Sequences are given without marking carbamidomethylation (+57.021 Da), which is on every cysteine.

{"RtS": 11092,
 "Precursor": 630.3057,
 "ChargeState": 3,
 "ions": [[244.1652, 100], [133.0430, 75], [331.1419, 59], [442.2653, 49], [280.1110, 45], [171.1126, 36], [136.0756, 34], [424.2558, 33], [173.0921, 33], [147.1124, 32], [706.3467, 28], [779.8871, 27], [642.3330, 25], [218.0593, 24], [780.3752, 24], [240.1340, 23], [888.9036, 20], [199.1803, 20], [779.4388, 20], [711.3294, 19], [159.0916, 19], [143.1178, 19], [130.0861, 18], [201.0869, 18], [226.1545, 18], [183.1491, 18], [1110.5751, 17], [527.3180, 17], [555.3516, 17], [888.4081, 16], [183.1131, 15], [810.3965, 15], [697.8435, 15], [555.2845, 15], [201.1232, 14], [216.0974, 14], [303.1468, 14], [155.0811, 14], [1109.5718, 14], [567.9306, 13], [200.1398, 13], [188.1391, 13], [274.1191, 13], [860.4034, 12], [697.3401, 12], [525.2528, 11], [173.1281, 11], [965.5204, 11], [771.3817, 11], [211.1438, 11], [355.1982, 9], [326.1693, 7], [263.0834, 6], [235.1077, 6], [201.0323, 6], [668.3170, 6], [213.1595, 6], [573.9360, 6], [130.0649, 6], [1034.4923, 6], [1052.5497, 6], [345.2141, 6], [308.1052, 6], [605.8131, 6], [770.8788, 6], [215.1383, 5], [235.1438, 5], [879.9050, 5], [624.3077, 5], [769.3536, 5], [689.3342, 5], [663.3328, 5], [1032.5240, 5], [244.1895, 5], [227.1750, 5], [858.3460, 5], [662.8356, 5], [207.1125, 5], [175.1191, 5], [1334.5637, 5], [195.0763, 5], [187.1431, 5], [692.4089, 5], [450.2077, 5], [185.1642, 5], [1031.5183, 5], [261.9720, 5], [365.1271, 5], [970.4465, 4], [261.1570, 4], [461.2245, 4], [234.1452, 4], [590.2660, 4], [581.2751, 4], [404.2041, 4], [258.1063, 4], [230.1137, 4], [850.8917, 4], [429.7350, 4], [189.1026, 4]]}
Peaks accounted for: y1 147.11, y2 244.17, y3 345.21, y4 442.27, y5 555.35, y6 692.41, y7 779.44, y8 965.52, y9 1052.55, y10 1109.57, y10++ 555.28, y11++ 605.81, y12++ 662.84, y13++ 706.35, y14++ 779.89, y16++ 888.41, b2 171.11, b3 331.14, b12 1334.56, y1-NH3 130.09, y2-H2O 226.15, y4-H2O 424.26, y13-H2O++ 697.34, y13-NH3++ 697.84, y14-H2O++ 770.88, y15-H2O++ 850.89, y16-NH3++ 879.91, a2 143.12, a3 303.15, prec-H2O+++ 624.31, int(LP-CO) 183.15, int(FS-CO) 207.11, int(LP) 211.14, int(NT) 216.10, int(GC) 218.06, int(FS) 235.11, int(SW) 274.12, int(CF-CO) 280.11, int(CF) 308.11, int(GCF) 365.13, imm. C(cam) 133.04, imm. W 159.09, y12++ M+1 663.33, y16++ M+1 888.90, y10 M+1 1110.58
Assignment: LGCFSNTGSWSHLPTPK
Confidence: 99%
Mods: only the fixed ones; Chemical formula: C84H125N23O25S; Error: +0.8 ppm; Bonds covered: 16 of 16

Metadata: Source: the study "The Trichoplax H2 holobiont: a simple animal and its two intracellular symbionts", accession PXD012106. The sample is from Trichoplax sp. H2. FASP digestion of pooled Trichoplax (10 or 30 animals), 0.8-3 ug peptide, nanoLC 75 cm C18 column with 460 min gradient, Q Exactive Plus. The sample: material: whole animals. Peptides were produced with trypsin as the protease. These are HCD spectra.